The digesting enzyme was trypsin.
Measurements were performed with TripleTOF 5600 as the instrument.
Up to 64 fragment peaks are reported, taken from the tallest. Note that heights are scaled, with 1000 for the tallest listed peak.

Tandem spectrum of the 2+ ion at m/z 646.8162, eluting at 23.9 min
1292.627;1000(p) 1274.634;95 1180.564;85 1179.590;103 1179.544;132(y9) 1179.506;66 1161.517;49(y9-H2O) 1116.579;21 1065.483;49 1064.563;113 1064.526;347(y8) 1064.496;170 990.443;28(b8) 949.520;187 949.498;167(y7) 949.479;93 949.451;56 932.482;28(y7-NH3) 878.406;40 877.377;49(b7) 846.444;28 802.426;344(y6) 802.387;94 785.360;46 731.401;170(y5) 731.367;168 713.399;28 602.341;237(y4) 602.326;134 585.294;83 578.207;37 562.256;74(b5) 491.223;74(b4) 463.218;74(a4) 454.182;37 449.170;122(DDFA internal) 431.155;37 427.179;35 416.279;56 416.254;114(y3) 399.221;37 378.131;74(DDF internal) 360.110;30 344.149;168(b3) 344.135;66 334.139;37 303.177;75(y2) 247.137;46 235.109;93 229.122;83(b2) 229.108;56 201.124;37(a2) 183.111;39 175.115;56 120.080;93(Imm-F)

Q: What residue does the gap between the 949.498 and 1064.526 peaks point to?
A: With a residue mass of 115.027, aspartate (D) matches the gap of 115.028.

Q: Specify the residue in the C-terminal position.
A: Arginine, i.e. R.

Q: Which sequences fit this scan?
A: IDDFAEWLQR
Estimated probability: 0.99